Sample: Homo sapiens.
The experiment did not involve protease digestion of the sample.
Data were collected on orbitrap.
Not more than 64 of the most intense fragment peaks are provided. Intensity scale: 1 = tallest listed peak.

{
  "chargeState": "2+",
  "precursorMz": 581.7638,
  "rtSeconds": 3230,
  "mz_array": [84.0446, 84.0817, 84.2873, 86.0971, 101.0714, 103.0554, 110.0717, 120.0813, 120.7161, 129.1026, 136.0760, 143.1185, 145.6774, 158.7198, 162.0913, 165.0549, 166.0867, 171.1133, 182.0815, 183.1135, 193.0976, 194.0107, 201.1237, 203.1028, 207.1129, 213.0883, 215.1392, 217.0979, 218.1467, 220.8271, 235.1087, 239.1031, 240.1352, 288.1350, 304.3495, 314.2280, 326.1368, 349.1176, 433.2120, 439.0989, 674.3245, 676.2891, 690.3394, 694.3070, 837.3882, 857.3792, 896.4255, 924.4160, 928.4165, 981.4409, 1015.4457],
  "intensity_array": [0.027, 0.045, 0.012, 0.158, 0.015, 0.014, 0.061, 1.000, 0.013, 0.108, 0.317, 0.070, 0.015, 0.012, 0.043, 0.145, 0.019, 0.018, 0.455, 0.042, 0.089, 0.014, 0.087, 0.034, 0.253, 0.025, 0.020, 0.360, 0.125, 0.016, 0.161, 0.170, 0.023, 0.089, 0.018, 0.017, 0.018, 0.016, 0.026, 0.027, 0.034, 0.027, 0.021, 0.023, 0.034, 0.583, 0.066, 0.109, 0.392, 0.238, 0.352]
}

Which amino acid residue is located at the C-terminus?
Tyrosine, symbol Y.

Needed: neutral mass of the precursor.
The value is 1161.513 Da, the product of (m/z − 1.00728) and 2.

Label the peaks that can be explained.
120.08 imm. F
857.38 y7
182.08 y1
928.42 y8
217.10 b2-H2O
1015.45 y9
136.08 imm. Y
207.11 a2
981.44 b9
239.10 y2
235.11 b2
924.42 b8
288.14 b3-H2O
896.43 a8
674.32 b6
837.39 b7
326.14 y3

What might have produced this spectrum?
FSAPRDYSGY
Confidence: almost certain

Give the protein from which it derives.
Caprin-1 (CAPRIN1, Q14444), residues 656 to 665.

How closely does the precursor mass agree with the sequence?
Calc. m/z 581.7618, error +3.4 ppm.

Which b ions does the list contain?
b2, b6, b7, b8 and b9.